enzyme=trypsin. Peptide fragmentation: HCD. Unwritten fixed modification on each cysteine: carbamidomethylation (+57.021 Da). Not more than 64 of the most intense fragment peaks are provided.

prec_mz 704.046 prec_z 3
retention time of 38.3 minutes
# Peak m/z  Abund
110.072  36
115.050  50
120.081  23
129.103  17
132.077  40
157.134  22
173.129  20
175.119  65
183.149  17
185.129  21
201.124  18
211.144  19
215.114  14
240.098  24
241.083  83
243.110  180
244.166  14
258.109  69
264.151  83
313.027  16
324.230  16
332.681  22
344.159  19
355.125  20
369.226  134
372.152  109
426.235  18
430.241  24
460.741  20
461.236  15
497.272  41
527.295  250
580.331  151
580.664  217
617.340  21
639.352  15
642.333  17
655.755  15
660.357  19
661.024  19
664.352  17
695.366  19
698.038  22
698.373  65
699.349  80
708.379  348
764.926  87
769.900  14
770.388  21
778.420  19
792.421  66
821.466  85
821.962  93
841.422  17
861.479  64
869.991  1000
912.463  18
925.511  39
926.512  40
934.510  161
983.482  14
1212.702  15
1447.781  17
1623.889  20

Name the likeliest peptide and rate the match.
{"GGQEPLLPLREAGQHPPSAR": "very high"}

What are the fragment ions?
175.119: y1 +R
430.241: y4 +PSA
527.295: y5 +P
264.151: y5++
664.352: y6 +H
332.681: y6++
460.741: y9++ +AGQ
708.379: y13++
764.926: y14++ +L
821.466: y15++ +L
869.991: y16++ +P
934.510: y17++ +E
115.050: b2 +GG
243.110: b3 +Q
372.152: b4 +E
792.421: b8
861.479: y16-NH3++
925.511: y17-H2O++
355.125: b4-NH3
215.114: a3
344.159: a4
698.038: precursor-H2O+++
698.373: precursor-NH3+++
183.149: internal-PL-CO
211.144: internal-PL
240.098: internal-QE-H2O
258.109: internal-QE
324.230: internal-PLL
110.072: immonium H
821.962: y15++ iso1

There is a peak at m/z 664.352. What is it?
It is y6 at m/z 664.352: the last 6 residues (HPPSAR), charge 1+.

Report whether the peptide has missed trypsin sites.
The chain stayed uncut after R10, which makes 1.